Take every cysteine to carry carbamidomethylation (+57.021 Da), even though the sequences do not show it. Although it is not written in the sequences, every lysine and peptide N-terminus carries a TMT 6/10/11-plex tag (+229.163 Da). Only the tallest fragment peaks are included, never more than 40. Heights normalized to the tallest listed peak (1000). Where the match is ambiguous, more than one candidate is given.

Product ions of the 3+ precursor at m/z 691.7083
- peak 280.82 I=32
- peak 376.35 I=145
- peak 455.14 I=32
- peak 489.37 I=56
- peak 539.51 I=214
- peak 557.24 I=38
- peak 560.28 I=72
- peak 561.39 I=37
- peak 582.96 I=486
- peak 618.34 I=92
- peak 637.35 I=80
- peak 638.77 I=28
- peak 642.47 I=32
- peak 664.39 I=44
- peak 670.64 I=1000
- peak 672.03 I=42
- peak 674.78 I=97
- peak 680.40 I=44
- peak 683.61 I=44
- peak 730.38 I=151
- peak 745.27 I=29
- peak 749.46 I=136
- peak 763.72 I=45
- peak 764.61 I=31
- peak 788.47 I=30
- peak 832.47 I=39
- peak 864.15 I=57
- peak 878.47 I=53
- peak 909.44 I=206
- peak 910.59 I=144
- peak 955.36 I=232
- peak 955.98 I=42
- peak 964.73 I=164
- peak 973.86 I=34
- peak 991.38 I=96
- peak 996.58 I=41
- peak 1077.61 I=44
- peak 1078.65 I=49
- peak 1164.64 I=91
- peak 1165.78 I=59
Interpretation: AGGATVYDISPPSAPITVQ (0.60); or anything else (0.40)
What each peak is: b12-H2O(2+) 670.64, b10(2+) 582.96, b18-H2O(2+) 955.36, b9(2+) 539.51, y9 909.44, y9 13C 910.59, b10 1164.64, b10 13C 1165.78, b16(2+) 864.15, b9 1077.61, y10 996.58, y5 557.24

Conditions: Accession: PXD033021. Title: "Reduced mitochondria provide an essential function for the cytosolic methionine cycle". Species of origin: Paratrimastix pyriformis. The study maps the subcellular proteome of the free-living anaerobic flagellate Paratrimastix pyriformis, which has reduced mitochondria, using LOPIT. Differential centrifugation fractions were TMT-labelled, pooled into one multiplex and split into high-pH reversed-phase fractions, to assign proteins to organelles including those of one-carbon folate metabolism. Recorded for this sample: material: cells; tmt channels: differential centrifugation subcellular fractions (LOPIT). Cleavage enzyme: trypsin. The spectra come from Orbitrap Fusion, and fragmentation was by CID. MS2 resolution: low (0.5 m/z tolerance).